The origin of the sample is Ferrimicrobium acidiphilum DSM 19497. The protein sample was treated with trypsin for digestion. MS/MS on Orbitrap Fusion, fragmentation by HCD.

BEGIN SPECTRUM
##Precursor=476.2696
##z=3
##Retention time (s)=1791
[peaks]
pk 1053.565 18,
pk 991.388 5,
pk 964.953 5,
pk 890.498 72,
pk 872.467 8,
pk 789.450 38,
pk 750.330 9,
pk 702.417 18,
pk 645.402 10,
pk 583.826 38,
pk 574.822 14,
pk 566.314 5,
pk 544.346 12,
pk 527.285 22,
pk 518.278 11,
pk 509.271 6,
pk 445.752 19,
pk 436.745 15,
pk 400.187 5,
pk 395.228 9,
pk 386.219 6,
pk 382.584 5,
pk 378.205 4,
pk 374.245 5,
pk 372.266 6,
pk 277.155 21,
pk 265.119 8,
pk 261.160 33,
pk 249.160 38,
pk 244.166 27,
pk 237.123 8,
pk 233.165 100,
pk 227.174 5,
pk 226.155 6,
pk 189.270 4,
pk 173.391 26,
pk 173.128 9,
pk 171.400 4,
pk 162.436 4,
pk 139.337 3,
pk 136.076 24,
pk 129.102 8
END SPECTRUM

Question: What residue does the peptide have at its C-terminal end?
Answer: Lysine (K)

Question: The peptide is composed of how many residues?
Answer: 13 residues long.

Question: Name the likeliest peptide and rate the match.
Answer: FIIYTSGTTAKPK
Posterior probability: 0.99

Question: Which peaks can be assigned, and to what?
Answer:
- a2, 233.165
- y9, 890.498
- int IY-CO, 249.160
- y8, 789.450
- y11²⁺, 583.826
- b2, 261.160
- y2, 244.166
- imm Y, 136.076
- y10²⁺, 527.285
- int IY, 277.155
- y9²⁺, 445.752
- y7, 702.417
- y10, 1053.565
- y9-H2O²⁺, 436.745
- y11-H2O²⁺, 574.822
- y5, 544.346
- y10-H2O²⁺, 518.278
- y6, 645.402
- y8²⁺, 395.228
- int YT-CO, 237.123
- int YT, 265.119
- y1-H2O, 129.102
- y8-H2O²⁺, 386.219
- y2-H2O, 226.155
- y3, 372.266
- b3, 374.245
- int II, 227.174
- int IYT, 378.205

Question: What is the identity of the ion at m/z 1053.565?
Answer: The peak at m/z 1053.565 comes from y10, that is, the last 10 residues (YTSGTTAKPK), charge 1+.

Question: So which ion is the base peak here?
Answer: m/z 233.165 is assigned as a2, that is, the first 2 residues (FI), charge 1+, minus CO.

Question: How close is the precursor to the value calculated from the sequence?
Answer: That is an error of +0.1 ppm, since the calculated m/z is 476.2695.

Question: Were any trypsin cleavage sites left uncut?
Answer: Missed sites: 0.